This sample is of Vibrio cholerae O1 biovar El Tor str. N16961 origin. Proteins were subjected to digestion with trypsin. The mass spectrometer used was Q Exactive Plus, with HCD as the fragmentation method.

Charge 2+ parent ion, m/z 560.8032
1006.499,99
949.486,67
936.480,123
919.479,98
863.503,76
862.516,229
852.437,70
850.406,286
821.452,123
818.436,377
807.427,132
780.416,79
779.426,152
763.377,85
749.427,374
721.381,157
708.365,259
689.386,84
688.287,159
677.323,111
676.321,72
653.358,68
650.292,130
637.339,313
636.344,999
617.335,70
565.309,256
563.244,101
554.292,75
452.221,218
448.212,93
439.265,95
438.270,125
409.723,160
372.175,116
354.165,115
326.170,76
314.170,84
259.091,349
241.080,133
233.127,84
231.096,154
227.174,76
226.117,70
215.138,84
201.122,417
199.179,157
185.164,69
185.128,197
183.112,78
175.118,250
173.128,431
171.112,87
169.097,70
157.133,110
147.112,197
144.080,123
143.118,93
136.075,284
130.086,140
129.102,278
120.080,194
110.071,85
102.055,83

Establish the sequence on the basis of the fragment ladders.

The precursor ion (m/z 560.8032, charge 2+) has a neutral mass of 1119.592 Da.

y ladder, read from the C-terminal end, beginning with water plus a proton (19.018):
y1 175.118: +156.100 = R
y3 452.221: +277.103 = a gap (could be N + Y, in either order)
y4 565.309: +113.088 = L/I
y5 636.344: +71.035 = A
y6 749.427: +113.083 = L/I
y7 862.516: +113.089 = L/I
Step from the last y ion to MH+: 258.08 = possibly E + E

b series (read from the N-terminus; start 1.007, a proton):
b2 259.091: +258.084 = possibly E + E
b3 372.175: +113.084 = L/I

From these steps alone: [258.084]LLAL[277.103]R. I and L are not distinguished.

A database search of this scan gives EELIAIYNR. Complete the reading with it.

- EE: calculated 258.085, observed 258.084
- YN: calculated 277.106, observed 277.103
Total: 1119.592 Da calculated, 1119.592 Da from the precursor.

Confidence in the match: firm
Annotated peaks: y1 = 175.118, y3 = 452.221, y4 = 565.309, y5 = 636.344, y6 = 749.427, y7 = 862.516, b2 = 259.091, b3 = 372.175, b2-H2O = 241.080, b3-H2O = 354.165, a1 = 102.055, a2 = 231.096, immonium Y = 136.075